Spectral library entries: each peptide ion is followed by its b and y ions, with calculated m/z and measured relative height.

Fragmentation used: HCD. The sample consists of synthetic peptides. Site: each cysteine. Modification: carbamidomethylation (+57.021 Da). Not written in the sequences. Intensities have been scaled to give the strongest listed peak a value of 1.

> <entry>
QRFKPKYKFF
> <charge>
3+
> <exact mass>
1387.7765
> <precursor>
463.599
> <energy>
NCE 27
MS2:
mz: 166.086, intensity: 1.00, ion: y_1
mz: 612.356, intensity: 0.75, ion: b_9²⁺
mz: 538.822, intensity: 0.52, ion: b_8²⁺
mz: 560.330, intensity: 0.41, ion: b_4
mz: 393.243, intensity: 0.21, ion: b_6²⁺
mz: 313.155, intensity: 0.14, ion: y_2
mz: 829.461, intensity: 0.12, ion: y_6
mz: 474.774, intensity: 0.09, ion: b_7²⁺
mz: 732.408, intensity: 0.08, ion: y_5
mz: 329.195, intensity: 0.08, ion: b_5²⁺
mz: 785.478, intensity: 0.06, ion: b_6
mz: 948.541, intensity: 0.06, ion: b_7
mz: 285.167, intensity: 0.05, ion: b_2

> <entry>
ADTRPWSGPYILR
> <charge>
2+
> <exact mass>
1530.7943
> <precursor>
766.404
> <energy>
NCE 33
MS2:
mz: 673.372, intensity: 1.00, ion: y_11²⁺
mz: 1088.589, intensity: 0.14, ion: y_9
mz: 175.119, intensity: 0.10, ion: y_1
mz: 444.220, intensity: 0.04, ion: b_4
mz: 544.798, intensity: 0.03, ion: y_9²⁺
mz: 805.457, intensity: 0.03, ion: y_7
mz: 871.406, intensity: 0.03, ion: b_8
mz: 1131.522, intensity: 0.02, ion: b_10
mz: 718.425, intensity: 0.02, ion: y_6
mz: 288.203, intensity: 0.02, ion: y_2
mz: 1244.606, intensity: 0.01, ion: b_11
mz: 1357.690, intensity: 0.01, ion: b_12
mz: 991.536, intensity: 0.01, ion: y_8
mz: 566.265, intensity: 0.01, ion: b_10²⁺
mz: 484.733, intensity: 0.01, ion: b_9²⁺
mz: 661.403, intensity: 0.01, ion: y_5
mz: 288.119, intensity: 0.01, ion: b_3
mz: 187.071, intensity: 0.01, ion: b_2
mz: 968.458, intensity: 0.01, ion: b_9
mz: 730.886, intensity: 0.01, ion: y_12²⁺
mz: 401.287, intensity: 0.01, ion: y_3
mz: 436.206, intensity: 0.01, ion: b_8²⁺

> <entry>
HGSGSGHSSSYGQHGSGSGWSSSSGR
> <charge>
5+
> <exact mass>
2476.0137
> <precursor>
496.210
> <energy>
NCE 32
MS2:
mz: 493.237, intensity: 1.00, ion: y_5
mz: 580.269, intensity: 0.88, ion: y_6
mz: 406.204, intensity: 0.85, ion: y_4
mz: 310.630, intensity: 0.47, ion: b_7²⁺
mz: 319.172, intensity: 0.46, ion: y_3
mz: 354.146, intensity: 0.37, ion: b_8²⁺
mz: 483.195, intensity: 0.37, ion: b_6
mz: 571.232, intensity: 0.30, ion: b_19³⁺
mz: 615.250, intensity: 0.25, ion: b_13²⁺
mz: 523.214, intensity: 0.24, ion: b_17³⁺
mz: 195.088, intensity: 0.21, ion: b_2
mz: 856.344, intensity: 0.19, ion: b_19²⁺
mz: 475.196, intensity: 0.18, ion: b_15³⁺
mz: 552.224, intensity: 0.16, ion: b_18³⁺
mz: 175.119, intensity: 0.16, ion: y_1
mz: 504.207, intensity: 0.13, ion: b_16³⁺
mz: 232.140, intensity: 0.11, ion: y_2
mz: 456.189, intensity: 0.11, ion: b_14³⁺
mz: 620.254, intensity: 0.10, ion: b_7
mz: 683.780, intensity: 0.10, ion: b_14²⁺
mz: 551.221, intensity: 0.10, ion: b_12²⁺
mz: 712.290, intensity: 0.09, ion: b_15²⁺
mz: 397.662, intensity: 0.09, ion: b_9²⁺
mz: 247.122, intensity: 0.09, ion: y_5²⁺
mz: 441.178, intensity: 0.08, ion: b_10²⁺
mz: 426.173, intensity: 0.06, ion: b_5
mz: 290.638, intensity: 0.06, ion: y_6²⁺
mz: 339.141, intensity: 0.06, ion: b_4
mz: 282.120, intensity: 0.05, ion: b_3
mz: 522.710, intensity: 0.05, ion: b_11²⁺
mz: 561.908, intensity: 0.05, ion: y_17³⁺
mz: 383.678, intensity: 0.04, ion: y_7²⁺
mz: 707.286, intensity: 0.04, ion: b_8

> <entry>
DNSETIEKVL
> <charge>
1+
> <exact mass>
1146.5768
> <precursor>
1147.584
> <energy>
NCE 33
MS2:
mz: 547.199, intensity: 1.00, ion: b_5
mz: 1016.490, intensity: 1.00, ion: b_9
mz: 359.265, intensity: 0.56, ion: y_3
mz: 446.152, intensity: 0.42, ion: b_4
mz: 488.308, intensity: 0.37, ion: y_4
mz: 230.077, intensity: 0.37, ion: b_2
mz: 317.109, intensity: 0.30, ion: b_3
mz: 660.284, intensity: 0.30, ion: b_6
mz: 789.326, intensity: 0.24, ion: b_7
mz: 702.440, intensity: 0.11, ion: y_6
mz: 917.421, intensity: 0.09, ion: b_8
mz: 601.392, intensity: 0.08, ion: y_5
mz: 231.170, intensity: 0.07, ion: y_2
mz: 1032.557, intensity: 0.05, ion: y_9
mz: 918.514, intensity: 0.02, ion: y_8